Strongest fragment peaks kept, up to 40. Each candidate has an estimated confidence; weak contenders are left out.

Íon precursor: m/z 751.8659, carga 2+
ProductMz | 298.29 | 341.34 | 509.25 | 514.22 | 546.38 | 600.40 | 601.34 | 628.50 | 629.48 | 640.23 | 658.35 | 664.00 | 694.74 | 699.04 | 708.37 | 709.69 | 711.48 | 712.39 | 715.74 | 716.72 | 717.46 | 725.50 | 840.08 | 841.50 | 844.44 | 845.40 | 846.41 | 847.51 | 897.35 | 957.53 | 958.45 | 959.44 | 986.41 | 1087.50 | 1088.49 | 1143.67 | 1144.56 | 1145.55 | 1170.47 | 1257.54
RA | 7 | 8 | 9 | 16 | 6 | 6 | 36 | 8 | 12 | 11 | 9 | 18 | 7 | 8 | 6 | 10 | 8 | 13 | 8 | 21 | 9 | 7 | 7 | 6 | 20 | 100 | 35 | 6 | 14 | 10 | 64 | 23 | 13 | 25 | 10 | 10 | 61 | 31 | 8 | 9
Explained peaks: y2 (298.29), y4 (514.22), y5 (601.34), y11(2+) (629.48), b7 (658.35), y12-H2O(2+) (664.00), y6-H2O (712.39), y7 (845.40), y7 13C (846.41), y8 (958.45), y8 13C (959.44), y9 (1087.50), y9 13C (1088.49), y10 (1144.56), y10 13C (1145.55), y11 (1257.54)
Putative peptide: ASSLGEIDESSELR[+10.0083] (99%)
Mods: a heavy SILAC label on R14 | Theoretical neutral mass: 1501.7136 Da | Error: +2.5 ppm | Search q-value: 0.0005 | From protein: Serine/threonine-protein kinase N2 (PKN2, Q16513) | Location: 581-594 | Organism: Homo sapiens

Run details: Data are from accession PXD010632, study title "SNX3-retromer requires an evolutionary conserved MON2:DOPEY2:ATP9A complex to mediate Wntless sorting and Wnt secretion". The sample was sourced from Homo sapiens. The sample: strain: RPE-1; material: cell lysate; extract: GFP nanotrap immunoprecipitation; silac channels: GFP (light), GFP-SNX3 (medium), GFP-SNX12 (heavy). The proteins underwent trypsin digestion. Instrument and fragmentation method: LTQ Orbitrap Velos, CID. Fragments were measured at unit resolution, so match them within 0.5 m/z.